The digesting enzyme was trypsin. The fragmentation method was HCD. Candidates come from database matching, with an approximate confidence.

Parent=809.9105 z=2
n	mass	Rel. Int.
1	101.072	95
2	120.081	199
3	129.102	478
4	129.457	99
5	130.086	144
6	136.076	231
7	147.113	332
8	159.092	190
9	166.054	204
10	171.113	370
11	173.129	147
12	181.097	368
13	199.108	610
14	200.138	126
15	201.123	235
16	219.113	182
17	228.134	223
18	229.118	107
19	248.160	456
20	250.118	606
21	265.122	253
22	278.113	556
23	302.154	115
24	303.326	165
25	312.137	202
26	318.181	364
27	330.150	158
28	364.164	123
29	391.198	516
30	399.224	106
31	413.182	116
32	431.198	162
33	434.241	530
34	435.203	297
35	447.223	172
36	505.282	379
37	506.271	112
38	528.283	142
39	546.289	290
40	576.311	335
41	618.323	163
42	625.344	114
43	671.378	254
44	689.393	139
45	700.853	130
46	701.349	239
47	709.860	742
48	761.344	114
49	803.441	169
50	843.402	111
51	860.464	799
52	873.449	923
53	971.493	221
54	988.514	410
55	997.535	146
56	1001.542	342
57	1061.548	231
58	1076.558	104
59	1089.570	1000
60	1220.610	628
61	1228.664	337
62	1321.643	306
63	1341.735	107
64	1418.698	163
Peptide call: LSPTMTQGNLAAWTK, 0.90
Modifications: none
Calculated mass: 1617.8185 Da
Intensity explained: 58%
Cleavages seen: 13 of 14
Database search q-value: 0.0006
Fragment assignments: y10 at 1089.57 | y8 at 860.46 | y13++ at 709.86 | y11 at 1220.61 | int(PT) at 199.11 | y3 at 434.24 | y1-H2O at 129.10 | y2 at 248.16 | y9 at 988.51 | y4 at 505.28 | int(PT-CO) at 171.11 | int(PT-H2O) at 181.10 | y5 at 576.31 | y1 at 147.11 | y12 at 1321.64 | y13-NH3++ at 701.35 | b2 at 201.12 | int(NL) at 228.13 | y9-NH3 at 971.49 | int(PTM-H2O) at 312.14 | Imm-W at 159.09 | y7 at 803.44 | y13 at 1418.70 | int(PTMT) at 431.20 | int(PTM) at 330.15 | a2 at 173.13 | y1-NH3 at 130.09 | y6 at 689.39 | y13-H2O++ at 700.85 | int(NL-CO) at 200.14 | b4 at 399.22 | Imm-Q at 101.07